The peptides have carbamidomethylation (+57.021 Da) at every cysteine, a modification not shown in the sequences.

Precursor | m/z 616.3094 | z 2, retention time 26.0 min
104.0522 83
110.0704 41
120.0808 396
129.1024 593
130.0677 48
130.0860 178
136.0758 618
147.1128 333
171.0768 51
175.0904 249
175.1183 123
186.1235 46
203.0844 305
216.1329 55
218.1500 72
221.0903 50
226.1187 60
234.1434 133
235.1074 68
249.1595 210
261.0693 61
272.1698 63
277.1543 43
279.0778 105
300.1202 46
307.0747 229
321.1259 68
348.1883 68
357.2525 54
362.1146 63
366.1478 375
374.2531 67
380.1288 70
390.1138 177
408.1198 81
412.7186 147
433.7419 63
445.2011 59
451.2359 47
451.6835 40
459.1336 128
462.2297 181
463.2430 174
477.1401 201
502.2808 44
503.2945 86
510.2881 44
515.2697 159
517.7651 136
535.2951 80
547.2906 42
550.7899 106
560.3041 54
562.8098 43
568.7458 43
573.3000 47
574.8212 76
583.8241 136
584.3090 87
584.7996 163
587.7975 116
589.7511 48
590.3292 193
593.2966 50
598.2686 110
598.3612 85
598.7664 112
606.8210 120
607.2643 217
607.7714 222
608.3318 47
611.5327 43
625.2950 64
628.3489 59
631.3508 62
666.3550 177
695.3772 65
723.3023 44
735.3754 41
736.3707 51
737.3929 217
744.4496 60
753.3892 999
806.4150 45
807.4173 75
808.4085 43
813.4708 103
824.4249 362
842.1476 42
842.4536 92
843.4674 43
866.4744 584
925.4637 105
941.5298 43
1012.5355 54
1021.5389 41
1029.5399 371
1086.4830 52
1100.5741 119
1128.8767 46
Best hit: MAYLSYERAK
Confidence: 99%
Modifications: none
Molecular formula: C55H86N14O16S
Monoisotopic mass: 1230.6067 Da
Error: -2.0 ppm
Intensity explained: 43%
Cleavages seen: 9 of 9
What each peak is: y1+ (147.11) | y2+ (218.15) | y3+ (374.25) | y4+ (503.29) | y5+ (666.36) | y6+ (753.39) | y7+ (866.47) | y7++ (433.74) | y8+ (1029.54) | y8++ (515.27) | y9+ (1100.57) | y9++ (550.79) | b2+ (203.08) | b3+ (366.15) | y1-H2O+ (129.10) | y1-NH3+ (130.09) | y6-H2O+ (735.38) | a2+ (175.09) | immonium M (104.05) | immonium Y (136.08)

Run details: Conditions of this sample: run type: standard. Peptides were fragmented with HCD. Material: synthetic peptides.